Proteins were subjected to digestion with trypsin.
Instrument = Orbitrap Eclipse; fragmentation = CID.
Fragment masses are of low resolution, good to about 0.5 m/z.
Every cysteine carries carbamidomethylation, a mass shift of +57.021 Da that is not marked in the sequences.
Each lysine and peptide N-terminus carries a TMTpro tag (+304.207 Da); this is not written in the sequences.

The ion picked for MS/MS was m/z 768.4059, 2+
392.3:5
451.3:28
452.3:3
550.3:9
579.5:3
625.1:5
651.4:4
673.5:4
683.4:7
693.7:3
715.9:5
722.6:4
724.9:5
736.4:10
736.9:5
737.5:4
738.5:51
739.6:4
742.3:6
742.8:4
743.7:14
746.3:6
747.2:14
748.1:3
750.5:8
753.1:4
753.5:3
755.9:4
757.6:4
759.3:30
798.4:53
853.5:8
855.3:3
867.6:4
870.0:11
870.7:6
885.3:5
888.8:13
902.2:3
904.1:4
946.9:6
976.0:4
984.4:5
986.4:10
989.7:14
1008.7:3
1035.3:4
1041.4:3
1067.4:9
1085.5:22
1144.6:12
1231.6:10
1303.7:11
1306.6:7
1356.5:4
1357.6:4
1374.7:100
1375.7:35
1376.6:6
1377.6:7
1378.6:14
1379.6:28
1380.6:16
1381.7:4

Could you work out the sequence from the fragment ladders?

Precursor: m/z 768.4059; charge: 2+; neutral mass: 1534.797 Da.

We read the y series from the C-terminus, starting from water plus a proton (19.018):
y1 451.3: +432.3 = K(+304.21)
y2 550.3: +99.0 = V
y3 651.4: +101.1 = T
y4 738.5: +87.1 = S
y5 853.5: +115.0 = D
y7 1144.6: +291.1 = a gap, perhaps C(+57.02) + M, or Q + Y
Gap from the last y ion to MH+: 391.2 = S with the terminal +304.21

b ions: N-terminus first, starting mass one proton (1.007):
b1 392.3: +391.3 = S with the terminal +304.21
b3 683.4: +291.1 = a gap, perhaps C(+57.02) + M, or Q + Y
b4 798.4: +115.0 = D
b5 885.3: +86.9 = S
b6 986.4: +101.1 = T
b7 1085.5: +99.1 = V
From the last b ion up to MH+ less water: 432.3 = K(+304.21)

The steps fix S<gap 291.1>DSTVK, where a mass stands for residues that they leave open.

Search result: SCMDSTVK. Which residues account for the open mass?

C[Carbamidomethyl]M weighs 291.071, for the gap of 291.1.
Total: 1534.798 Da calculated, 1534.797 Da from the precursor.

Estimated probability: 99%
Explained peaks: 798.4 b4, 738.5 y4, 759.3 precursor-18(2+), 451.3 y1, 1085.5 b7, 1144.6 y7, 986.4 b6, 1067.4 b7-18, 550.3 y2, 853.5 y5, 683.4 b3, 885.3 b5, 392.3 b1, 651.4 y3, 739.6 y4+i, 452.3 y1+i